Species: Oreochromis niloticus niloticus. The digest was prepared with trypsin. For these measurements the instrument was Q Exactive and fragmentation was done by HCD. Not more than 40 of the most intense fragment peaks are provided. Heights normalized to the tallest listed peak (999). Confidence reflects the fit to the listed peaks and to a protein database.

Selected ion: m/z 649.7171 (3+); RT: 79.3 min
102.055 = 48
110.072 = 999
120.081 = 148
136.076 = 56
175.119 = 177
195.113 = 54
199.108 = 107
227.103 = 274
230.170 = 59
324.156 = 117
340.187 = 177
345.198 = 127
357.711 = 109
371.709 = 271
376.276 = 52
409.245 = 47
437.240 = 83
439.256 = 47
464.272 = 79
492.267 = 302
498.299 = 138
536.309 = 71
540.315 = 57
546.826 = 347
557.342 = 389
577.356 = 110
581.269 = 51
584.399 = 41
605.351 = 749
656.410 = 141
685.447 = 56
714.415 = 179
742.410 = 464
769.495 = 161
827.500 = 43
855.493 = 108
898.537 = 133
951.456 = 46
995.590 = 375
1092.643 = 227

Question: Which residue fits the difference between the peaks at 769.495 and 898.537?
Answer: Subtraction gives 129.042, which matches the residue mass of glutamate (E) (129.043).

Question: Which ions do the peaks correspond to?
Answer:
- y1, 175.12
- y5, 557.34
- y6, 656.41
- y7, 769.50
- y8, 898.54
- y9, 995.59
- y9^2, 498.30
- y10, 1092.64
- y10^2, 546.83
- b1, 345.20
- b2, 492.27
- b3, 605.35
- b4, 742.41
- b4^2, 371.71
- b5, 855.49
- y5-17, 540.32
- a2, 464.27
- a3, 577.36
- a4, 714.42
- a5, 827.50
- internal PP, 195.11
- internal PE-28, 199.11
- internal PE, 227.10
- internal PPE, 324.16
- internal PEI, 340.19
- internal LPPE, 437.24
- internal PEIV, 439.26
- internal PPEIV, 536.31
- immonium E, 102.06
- immonium H, 110.07
- immonium F, 120.08
- intact tag, 230.17

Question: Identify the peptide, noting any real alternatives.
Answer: [TMT6plex]-DFLHLPPEIVPATLR - 99%